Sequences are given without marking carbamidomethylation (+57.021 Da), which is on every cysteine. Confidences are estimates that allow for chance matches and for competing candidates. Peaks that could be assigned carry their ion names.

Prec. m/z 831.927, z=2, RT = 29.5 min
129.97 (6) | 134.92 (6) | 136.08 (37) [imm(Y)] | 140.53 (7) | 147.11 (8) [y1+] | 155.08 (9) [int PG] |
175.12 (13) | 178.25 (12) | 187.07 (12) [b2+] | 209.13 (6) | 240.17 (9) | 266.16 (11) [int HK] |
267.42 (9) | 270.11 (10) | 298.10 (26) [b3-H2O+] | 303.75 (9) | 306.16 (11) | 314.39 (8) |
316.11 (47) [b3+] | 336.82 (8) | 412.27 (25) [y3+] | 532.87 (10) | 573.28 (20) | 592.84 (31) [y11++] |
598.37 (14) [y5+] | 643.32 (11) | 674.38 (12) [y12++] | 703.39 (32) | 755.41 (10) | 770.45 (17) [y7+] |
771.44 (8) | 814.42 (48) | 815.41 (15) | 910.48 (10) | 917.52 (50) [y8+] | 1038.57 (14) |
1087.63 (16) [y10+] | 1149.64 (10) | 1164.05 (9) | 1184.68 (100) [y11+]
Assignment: EGEYPGIFTASVHKK
Match confidence: very strong
Share of listed intensity explained: 57% | Cleavages seen: 9 of 14 | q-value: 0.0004 | Measured neutral mass: 1661.839 Da | Stretches of unproven order: E1-G2, G6-I7, T9-A10, S11-V12, H13-K14

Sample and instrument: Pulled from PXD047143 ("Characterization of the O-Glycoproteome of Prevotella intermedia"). The sample derives from Prevotella intermedia ATCC 25611 = DSM 20706. Sample details: strain: ATCC 25611. The protease here was trypsin. Mass spectrometer: Orbitrap Fusion Lumos.